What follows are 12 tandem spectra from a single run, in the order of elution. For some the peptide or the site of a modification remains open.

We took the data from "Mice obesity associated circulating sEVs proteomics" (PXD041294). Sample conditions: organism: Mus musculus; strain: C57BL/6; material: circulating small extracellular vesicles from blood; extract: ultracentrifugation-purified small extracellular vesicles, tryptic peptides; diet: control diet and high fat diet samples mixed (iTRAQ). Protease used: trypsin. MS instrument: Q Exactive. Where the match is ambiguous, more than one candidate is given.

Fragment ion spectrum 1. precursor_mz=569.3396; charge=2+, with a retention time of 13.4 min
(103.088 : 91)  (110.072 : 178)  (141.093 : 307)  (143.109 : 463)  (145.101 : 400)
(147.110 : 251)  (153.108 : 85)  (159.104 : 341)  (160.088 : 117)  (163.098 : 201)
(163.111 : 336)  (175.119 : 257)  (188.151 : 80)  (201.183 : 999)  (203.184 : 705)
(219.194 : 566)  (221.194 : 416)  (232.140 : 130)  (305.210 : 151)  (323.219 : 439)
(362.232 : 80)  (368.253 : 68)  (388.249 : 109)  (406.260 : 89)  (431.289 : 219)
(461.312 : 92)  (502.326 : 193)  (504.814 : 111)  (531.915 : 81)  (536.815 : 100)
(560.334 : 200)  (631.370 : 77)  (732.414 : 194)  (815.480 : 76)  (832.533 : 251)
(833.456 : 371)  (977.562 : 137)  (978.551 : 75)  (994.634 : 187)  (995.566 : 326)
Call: (+304.21)-TTSRRGR, probability 80%
Annotated peaks:
(103.088 : 91)(unknown)  (110.072 : 178)(unknown)  (141.093 : 307)(unknown)  (143.109 : 463)(unknown)  (145.101 : 400)(unknown)
(147.110 : 251)(unknown)  (153.108 : 85)(unknown)  (159.104 : 341)(unknown)  (160.088 : 117)(unknown)  (163.098 : 201)(unknown)
(163.111 : 336)(unknown)  (175.119 : 257)(y1)  (188.151 : 80)(unknown)  (201.183 : 999)(unknown)  (203.184 : 705)(unknown)
(219.194 : 566)(unknown)  (221.194 : 416)(unknown)  (232.140 : 130)(y2)  (305.210 : 151)(cleaved tag)  (323.219 : 439)(unknown)
(362.232 : 80)(unknown)  (368.253 : 68)(unknown)  (388.249 : 109)(y3)  (406.260 : 89)(b1)  (431.289 : 219)(unknown)
(461.312 : 92)(unknown)  (502.326 : 193)(unknown)  (504.814 : 111)(unknown)  (531.915 : 81)(unknown)  (536.815 : 100)(unknown)
(560.334 : 200)(parent-H2O++)  (631.370 : 77)(y5)  (732.414 : 194)(y6)  (815.480 : 76)(unknown)  (832.533 : 251)(unknown)
(833.456 : 371)(unknown)  (977.562 : 137)(unknown)  (978.551 : 75)(unknown)  (994.634 : 187)(unknown)  (995.566 : 326)(unknown)

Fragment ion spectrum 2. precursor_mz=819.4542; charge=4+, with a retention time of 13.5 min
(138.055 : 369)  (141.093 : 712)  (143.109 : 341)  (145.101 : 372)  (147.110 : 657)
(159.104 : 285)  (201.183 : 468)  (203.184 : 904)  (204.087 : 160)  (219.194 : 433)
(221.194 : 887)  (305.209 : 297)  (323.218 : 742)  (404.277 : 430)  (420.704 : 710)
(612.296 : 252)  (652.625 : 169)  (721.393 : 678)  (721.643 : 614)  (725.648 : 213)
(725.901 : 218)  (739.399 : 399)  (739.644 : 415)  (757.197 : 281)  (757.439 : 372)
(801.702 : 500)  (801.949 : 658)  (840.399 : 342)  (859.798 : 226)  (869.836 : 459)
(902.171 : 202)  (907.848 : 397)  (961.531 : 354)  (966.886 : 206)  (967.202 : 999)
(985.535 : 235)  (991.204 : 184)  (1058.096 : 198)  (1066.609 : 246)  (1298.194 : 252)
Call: unknown

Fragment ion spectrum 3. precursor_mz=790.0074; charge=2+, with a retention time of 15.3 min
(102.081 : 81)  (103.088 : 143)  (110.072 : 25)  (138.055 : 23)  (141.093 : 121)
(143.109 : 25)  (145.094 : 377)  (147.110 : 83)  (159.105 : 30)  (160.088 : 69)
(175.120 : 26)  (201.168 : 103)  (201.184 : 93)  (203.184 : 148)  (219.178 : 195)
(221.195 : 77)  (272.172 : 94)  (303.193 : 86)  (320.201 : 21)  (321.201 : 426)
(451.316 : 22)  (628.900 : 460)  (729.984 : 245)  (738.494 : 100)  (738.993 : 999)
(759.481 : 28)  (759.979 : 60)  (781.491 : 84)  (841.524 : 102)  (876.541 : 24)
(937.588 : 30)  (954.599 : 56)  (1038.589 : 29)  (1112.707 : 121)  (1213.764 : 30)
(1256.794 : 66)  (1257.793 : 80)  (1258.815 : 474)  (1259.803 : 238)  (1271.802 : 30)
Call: unidentified

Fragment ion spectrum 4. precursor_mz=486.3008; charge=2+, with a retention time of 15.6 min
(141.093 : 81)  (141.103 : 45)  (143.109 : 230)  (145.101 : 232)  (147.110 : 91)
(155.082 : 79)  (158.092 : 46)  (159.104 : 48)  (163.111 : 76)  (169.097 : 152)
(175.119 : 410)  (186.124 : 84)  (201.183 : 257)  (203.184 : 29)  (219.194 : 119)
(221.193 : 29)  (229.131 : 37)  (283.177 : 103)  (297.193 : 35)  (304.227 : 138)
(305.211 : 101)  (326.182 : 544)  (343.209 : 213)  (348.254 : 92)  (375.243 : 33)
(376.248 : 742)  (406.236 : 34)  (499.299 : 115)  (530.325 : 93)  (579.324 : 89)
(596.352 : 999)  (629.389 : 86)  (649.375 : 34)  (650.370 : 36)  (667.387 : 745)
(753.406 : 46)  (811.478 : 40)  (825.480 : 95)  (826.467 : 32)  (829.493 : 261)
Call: (+304.21)-APGVPAR, probability 75%
Annotated peaks:
(141.093 : 81)(unknown)  (141.103 : 45)(internal-PA-CO)  (143.109 : 230)(unknown)  (145.101 : 232)(unknown)  (147.110 : 91)(unknown)
(155.082 : 79)(internal-PG)  (158.092 : 46)(y1-NH3)  (159.104 : 48)(unknown)  (163.111 : 76)(unknown)  (169.097 : 152)(internal-PA)
(175.119 : 410)(y1)  (186.124 : 84)(unknown)  (201.183 : 257)(unknown)  (203.184 : 29)(unknown)  (219.194 : 119)(unknown)
(221.193 : 29)(unknown)  (229.131 : 37)(y2-NH3)  (283.177 : 103)(unknown)  (297.193 : 35)(unknown)  (304.227 : 138)(unknown)
(305.211 : 101)(cleaved tag)  (326.182 : 544)(y3-NH3)  (343.209 : 213)(y3)  (348.254 : 92)(a1)  (375.243 : 33)(unknown)
(376.248 : 742)(b1)  (406.236 : 34)(unknown)  (499.299 : 115)(y5)  (530.325 : 93)(b3)  (579.324 : 89)(y6-NH3)
(596.352 : 999)(y6)  (629.389 : 86)(b4)  (649.375 : 34)(unknown)  (650.370 : 36)(unknown)  (667.387 : 745)(unknown)
(753.406 : 46)(unknown)  (811.478 : 40)(unknown)  (825.480 : 95)(unknown)  (826.467 : 32)(unknown)  (829.493 : 261)(unknown)

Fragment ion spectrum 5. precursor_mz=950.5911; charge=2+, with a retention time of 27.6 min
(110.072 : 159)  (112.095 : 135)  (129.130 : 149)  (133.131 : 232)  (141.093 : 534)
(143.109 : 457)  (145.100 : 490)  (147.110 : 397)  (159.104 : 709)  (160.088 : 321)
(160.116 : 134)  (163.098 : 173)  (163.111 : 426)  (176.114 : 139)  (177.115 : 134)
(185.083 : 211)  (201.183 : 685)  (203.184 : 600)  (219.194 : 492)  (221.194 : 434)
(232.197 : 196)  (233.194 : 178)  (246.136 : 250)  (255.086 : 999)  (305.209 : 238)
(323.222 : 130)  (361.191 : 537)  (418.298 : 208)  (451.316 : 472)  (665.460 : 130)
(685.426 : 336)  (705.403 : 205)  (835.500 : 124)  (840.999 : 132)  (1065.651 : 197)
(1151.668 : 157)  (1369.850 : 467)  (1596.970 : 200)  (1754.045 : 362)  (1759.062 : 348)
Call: not identified

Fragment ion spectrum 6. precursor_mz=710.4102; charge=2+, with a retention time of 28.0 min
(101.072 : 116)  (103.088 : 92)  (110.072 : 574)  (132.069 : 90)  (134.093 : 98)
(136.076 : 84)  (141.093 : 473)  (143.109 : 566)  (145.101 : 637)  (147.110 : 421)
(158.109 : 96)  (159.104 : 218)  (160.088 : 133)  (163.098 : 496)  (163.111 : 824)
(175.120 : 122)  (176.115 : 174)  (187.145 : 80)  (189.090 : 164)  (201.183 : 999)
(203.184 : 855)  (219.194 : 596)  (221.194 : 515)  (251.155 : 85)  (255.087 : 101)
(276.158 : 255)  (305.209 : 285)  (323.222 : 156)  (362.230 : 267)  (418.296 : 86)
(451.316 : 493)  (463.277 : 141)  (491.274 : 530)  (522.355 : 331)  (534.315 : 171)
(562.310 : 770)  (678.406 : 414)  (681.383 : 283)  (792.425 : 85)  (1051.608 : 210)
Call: (+304.21)-GEAFM(+15.99)LK(+304.21), probability 35%
Annotated peaks:
(101.072 : 116)(unknown)  (103.088 : 92)(unknown)  (110.072 : 574)(unknown)  (132.069 : 90)(unknown)  (134.093 : 98)(unknown)
(136.076 : 84)(unknown)  (141.093 : 473)(unknown)  (143.109 : 566)(unknown)  (145.101 : 637)(unknown)  (147.110 : 421)(unknown)
(158.109 : 96)(unknown)  (159.104 : 218)(unknown)  (160.088 : 133)(unknown)  (163.098 : 496)(unknown)  (163.111 : 824)(unknown)
(175.120 : 122)(unknown)  (176.115 : 174)(unknown)  (187.145 : 80)(unknown)  (189.090 : 164)(unknown)  (201.183 : 999)(unknown)
(203.184 : 855)(unknown)  (219.194 : 596)(unknown)  (221.194 : 515)(unknown)  (251.155 : 85)(unknown)  (255.087 : 101)(unknown)
(276.158 : 255)(unknown)  (305.209 : 285)(unknown)  (323.222 : 156)(unknown)  (362.230 : 267)(b1)  (418.296 : 86)(unknown)
(451.316 : 493)(y1)  (463.277 : 141)(a2)  (491.274 : 530)(b2)  (522.355 : 331)(unknown)  (534.315 : 171)(a3)
(562.310 : 770)(b3)  (678.406 : 414)(unknown)  (681.383 : 283)(unknown)  (792.425 : 85)(b5-CH4SO)  (1051.608 : 210)(unknown)

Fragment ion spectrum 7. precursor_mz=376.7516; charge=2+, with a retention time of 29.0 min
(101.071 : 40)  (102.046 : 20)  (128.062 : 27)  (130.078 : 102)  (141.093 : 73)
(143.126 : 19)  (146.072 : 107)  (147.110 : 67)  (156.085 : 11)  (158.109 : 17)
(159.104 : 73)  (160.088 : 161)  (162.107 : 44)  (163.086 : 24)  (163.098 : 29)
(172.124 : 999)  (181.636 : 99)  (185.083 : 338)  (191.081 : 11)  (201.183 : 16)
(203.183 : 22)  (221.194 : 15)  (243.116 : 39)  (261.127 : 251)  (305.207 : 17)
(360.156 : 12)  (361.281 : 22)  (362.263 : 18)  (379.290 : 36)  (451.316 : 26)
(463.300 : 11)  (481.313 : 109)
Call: none found

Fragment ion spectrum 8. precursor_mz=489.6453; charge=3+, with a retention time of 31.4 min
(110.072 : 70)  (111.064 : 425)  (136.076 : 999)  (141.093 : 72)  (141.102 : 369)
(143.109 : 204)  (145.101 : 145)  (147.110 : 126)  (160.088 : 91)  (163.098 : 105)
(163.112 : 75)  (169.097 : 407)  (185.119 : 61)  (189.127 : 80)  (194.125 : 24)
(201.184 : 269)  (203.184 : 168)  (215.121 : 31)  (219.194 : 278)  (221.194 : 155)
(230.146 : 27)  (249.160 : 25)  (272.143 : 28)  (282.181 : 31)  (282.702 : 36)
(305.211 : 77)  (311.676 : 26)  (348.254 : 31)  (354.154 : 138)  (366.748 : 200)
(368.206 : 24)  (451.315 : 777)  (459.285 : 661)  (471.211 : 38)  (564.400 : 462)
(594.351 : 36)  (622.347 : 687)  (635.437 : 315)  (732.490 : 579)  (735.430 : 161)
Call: unidentified

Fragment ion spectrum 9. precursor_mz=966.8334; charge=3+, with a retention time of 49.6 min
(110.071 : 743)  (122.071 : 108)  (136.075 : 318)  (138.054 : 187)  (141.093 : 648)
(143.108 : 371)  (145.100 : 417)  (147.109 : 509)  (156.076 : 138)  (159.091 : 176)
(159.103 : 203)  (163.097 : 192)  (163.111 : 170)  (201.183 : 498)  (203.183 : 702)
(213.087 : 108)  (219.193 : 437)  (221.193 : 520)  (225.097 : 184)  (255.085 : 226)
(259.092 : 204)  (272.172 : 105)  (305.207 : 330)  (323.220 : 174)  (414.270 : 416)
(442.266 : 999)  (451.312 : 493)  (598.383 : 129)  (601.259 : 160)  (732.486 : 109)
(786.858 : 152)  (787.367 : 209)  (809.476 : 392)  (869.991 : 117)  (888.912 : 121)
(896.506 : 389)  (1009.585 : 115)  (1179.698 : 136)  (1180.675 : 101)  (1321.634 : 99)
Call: no reliable match

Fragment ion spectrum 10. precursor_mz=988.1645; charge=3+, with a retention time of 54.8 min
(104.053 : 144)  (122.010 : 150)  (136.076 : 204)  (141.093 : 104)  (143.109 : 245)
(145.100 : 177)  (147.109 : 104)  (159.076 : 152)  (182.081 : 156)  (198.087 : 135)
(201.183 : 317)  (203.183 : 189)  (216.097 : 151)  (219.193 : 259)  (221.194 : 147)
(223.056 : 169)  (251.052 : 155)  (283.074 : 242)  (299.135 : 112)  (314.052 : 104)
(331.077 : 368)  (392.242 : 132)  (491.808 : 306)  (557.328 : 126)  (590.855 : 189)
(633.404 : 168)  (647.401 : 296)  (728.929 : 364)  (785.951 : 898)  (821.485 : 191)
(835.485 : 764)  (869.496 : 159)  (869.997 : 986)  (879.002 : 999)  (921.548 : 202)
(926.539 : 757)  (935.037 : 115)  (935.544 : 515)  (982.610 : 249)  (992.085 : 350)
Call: [+304.2054]-STGK[+304.2054]PTLYNVSLIMSDTGGTC[+45.9877]Y, probability 90%
Annotated peaks:
(104.053 : 144)(imm(M))  (122.010 : 150)(unknown)  (136.076 : 204)(imm(Y))  (141.093 : 104)(unknown)  (143.109 : 245)(unknown)
(145.100 : 177)(unknown)  (147.109 : 104)(unknown)  (159.076 : 152)(internal-TG)  (182.081 : 156)(y1)  (198.087 : 135)(internal-TGG-H2O)
(201.183 : 317)(unknown)  (203.183 : 189)(unknown)  (216.097 : 151)(internal-TGG)  (219.193 : 259)(unknown)  (221.194 : 147)(unknown)
(223.056 : 169)(internal-TC[+45.9877]-CO)  (251.052 : 155)(internal-TC[+45.9877])  (283.074 : 242)(unknown)  (299.135 : 112)(unknown)  (314.052 : 104)(unknown)
(331.077 : 368)(y2)  (392.242 : 132)(b1)  (491.808 : 306)(b4++)  (557.328 : 126)(unknown)  (590.855 : 189)(b6++)
(633.404 : 168)(unknown)  (647.401 : 296)(b7++)  (728.929 : 364)(b8++)  (785.951 : 898)(b9++)  (821.485 : 191)(unknown)
(835.485 : 764)(b10++)  (869.496 : 159)(unknown)  (869.997 : 986)(b11-H2O++)  (879.002 : 999)(b11++)  (921.548 : 202)(unknown)
(926.539 : 757)(b12-H2O++)  (935.037 : 115)(unknown)  (935.544 : 515)(b12++)  (982.610 : 249)(b4)  (992.085 : 350)(b13++)

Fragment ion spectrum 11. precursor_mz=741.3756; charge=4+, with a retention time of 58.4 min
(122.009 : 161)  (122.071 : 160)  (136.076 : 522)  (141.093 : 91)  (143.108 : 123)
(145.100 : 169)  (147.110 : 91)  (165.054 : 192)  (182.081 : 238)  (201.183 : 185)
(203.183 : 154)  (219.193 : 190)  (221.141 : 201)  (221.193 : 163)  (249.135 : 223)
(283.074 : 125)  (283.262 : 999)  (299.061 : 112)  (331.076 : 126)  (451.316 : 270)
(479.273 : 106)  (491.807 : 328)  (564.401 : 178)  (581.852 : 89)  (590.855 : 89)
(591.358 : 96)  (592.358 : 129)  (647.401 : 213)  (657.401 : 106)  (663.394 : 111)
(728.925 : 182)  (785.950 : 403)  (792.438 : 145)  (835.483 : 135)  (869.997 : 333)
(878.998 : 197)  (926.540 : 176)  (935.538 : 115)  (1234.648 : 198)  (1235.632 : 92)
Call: [+304.2054]-STGK[+304.2054]PTLYNVSLIMSDTGGTC[+45.9877]Y, probability 90%
Annotated peaks:
(122.009 : 161)(unknown)  (122.071 : 160)(unknown)  (136.076 : 522)(imm(Y))  (141.093 : 91)(unknown)  (143.108 : 123)(unknown)
(145.100 : 169)(unknown)  (147.110 : 91)(unknown)  (165.054 : 192)(unknown)  (182.081 : 238)(y1)  (201.183 : 185)(unknown)
(203.183 : 154)(unknown)  (219.193 : 190)(unknown)  (221.141 : 201)(unknown)  (221.193 : 163)(unknown)  (249.135 : 223)(unknown)
(283.074 : 125)(unknown)  (283.262 : 999)(unknown)  (299.061 : 112)(unknown)  (331.076 : 126)(y2)  (451.316 : 270)(unknown)
(479.273 : 106)(unknown)  (491.807 : 328)(b4++)  (564.401 : 178)(unknown)  (581.852 : 89)(b6-H2O++)  (590.855 : 89)(b6++)
(591.358 : 96)(b6++ M+1)  (592.358 : 129)(unknown)  (647.401 : 213)(b7++)  (657.401 : 106)(unknown)  (663.394 : 111)(unknown)
(728.925 : 182)(b8++)  (785.950 : 403)(b9++)  (792.438 : 145)(unknown)  (835.483 : 135)(b10++)  (869.997 : 333)(b11-H2O++)
(878.998 : 197)(b11++)  (926.540 : 176)(b12-H2O++)  (935.538 : 115)(b12++)  (1234.648 : 198)(unknown)  (1235.632 : 92)(unknown)

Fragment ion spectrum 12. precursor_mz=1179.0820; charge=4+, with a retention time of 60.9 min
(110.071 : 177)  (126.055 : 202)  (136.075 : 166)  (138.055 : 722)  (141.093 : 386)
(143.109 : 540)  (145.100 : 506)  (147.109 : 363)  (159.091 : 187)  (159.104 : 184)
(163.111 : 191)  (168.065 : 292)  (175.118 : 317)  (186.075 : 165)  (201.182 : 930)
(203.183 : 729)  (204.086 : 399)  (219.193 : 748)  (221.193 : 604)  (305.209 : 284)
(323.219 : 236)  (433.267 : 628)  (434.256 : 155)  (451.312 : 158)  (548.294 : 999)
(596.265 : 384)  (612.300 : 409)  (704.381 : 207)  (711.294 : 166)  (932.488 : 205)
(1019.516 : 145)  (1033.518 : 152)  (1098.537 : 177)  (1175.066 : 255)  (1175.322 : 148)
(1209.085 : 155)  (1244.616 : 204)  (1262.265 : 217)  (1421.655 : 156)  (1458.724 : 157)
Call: not identified